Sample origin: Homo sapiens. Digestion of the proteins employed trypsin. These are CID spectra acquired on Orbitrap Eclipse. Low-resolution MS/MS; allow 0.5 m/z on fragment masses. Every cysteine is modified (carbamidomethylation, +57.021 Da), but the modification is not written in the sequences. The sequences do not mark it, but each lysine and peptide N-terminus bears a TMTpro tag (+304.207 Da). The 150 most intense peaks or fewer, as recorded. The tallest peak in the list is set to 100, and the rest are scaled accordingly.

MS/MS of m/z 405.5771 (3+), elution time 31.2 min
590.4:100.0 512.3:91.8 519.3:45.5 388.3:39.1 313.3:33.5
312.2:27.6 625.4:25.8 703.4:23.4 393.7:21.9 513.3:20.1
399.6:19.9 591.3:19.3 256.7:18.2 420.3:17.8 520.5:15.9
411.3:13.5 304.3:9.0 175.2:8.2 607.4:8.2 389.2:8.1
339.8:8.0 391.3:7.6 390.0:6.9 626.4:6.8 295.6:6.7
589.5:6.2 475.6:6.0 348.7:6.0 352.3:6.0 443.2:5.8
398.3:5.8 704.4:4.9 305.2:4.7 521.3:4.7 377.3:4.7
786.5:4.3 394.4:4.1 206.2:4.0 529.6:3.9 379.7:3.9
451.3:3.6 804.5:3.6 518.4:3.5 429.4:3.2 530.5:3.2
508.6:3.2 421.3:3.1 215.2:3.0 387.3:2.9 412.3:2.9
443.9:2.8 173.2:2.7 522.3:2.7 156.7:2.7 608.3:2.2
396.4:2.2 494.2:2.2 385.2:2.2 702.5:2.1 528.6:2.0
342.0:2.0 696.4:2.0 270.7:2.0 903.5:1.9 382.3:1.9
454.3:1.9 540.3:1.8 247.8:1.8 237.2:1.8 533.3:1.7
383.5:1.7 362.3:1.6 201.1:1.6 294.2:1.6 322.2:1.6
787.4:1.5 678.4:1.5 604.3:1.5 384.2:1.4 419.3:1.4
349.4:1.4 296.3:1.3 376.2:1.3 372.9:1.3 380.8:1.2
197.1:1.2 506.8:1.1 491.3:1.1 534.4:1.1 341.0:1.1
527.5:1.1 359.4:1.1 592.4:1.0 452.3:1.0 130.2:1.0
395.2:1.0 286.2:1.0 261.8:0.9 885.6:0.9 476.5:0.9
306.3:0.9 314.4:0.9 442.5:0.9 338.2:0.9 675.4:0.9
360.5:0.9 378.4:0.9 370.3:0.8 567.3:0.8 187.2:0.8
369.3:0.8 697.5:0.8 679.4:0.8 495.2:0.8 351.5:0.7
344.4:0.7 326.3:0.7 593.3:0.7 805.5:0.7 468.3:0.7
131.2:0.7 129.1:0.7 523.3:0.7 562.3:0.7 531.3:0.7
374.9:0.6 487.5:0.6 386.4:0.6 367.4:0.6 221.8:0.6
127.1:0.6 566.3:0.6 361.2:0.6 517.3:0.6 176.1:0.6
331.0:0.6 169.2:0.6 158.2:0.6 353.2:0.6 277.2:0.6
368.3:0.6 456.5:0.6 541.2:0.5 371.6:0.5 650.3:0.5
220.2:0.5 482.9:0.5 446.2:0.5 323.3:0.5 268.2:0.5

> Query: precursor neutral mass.
The value is 1213.709 Da, the product of (m/z − 1.00728) and 3.

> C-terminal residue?
R (arginine).

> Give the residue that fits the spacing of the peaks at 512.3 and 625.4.
Gap 113.1: leucine or isoleucine (L/I), residue mass 113.1.

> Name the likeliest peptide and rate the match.
DVALTVHR
Posterior probability: 99%

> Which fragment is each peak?
175.2: y1
256.7: y4++
304.3: y5-H2O++
312.2: y2
313.3: y5++
348.7: y6++
352.3: b4++
393.7: b5-H2O++
398.3: y7++
399.6: parent-H2O+++
411.3: y3
412.3: y3 iso1
420.3: b1
421.3: b1 iso1
494.2: y4-H2O
495.2: y4-H2O iso1
512.3: y4
513.3: y4 iso1
519.3: b2
590.4: b3
591.3: b3 iso1
607.4: y5-H2O
625.4: y5
626.4: y5 iso1
703.4: b4
704.4: b4 iso1
786.5: b5-H2O
787.4: b5-H2O iso1
804.5: b5
805.5: b5 iso1